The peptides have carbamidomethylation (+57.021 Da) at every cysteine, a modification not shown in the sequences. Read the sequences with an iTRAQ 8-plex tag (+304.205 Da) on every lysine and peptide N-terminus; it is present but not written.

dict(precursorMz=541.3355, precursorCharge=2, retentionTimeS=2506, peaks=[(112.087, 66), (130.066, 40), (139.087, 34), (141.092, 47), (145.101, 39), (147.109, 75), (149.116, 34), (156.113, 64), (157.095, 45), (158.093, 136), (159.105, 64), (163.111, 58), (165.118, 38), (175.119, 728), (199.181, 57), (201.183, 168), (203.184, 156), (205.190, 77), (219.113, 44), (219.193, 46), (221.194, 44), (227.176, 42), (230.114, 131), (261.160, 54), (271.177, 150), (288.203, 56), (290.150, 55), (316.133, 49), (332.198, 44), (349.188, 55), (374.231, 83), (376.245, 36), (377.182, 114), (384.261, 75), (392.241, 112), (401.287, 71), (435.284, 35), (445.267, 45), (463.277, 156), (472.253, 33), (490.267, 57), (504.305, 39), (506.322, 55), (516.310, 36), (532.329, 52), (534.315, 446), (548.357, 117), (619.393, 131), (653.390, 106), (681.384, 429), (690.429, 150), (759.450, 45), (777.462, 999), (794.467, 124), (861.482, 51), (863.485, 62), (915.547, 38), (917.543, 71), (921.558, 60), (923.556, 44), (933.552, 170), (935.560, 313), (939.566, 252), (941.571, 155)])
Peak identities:
175.119 → y1 +R
288.203 → y2 +L
401.287 → y3 +L
548.357 → y4 +F
619.393 → y5 +A
690.429 → y6 +A
392.241 → b1 +S
463.277 → b2 +A
534.315 → b3 +A
681.384 → b4 +F
794.467 → b5 +L
158.093 → y1-NH3
271.177 → y2-NH3
384.261 → y3-NH3
445.267 → b2-H2O
516.310 → b3-H2O
435.284 → a2
506.322 → a3
653.390 → a4
532.329 → p-H2O^2
199.181 → internal LL-CO
219.113 → internal AF
227.176 → internal LL
261.160 → internal FL
290.150 → internal AAF
332.198 → internal AFL
112.087 → imm R-NH3
Possible sequences: {"SAAFLLR": "low", "SAAFLIR": "low"}

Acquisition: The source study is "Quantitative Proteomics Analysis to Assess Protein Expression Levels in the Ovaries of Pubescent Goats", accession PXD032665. Sample from Capra hircus. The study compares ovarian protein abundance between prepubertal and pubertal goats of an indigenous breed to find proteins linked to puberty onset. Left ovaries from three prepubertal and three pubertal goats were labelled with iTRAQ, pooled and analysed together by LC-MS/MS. Experimental condition: strain: Anhui white goat; material: ovary; itraq mix: prepubertal and pubertal ovaries. Protein digestion was performed with trypsin. The instrument in this experiment was Q Exactive HF.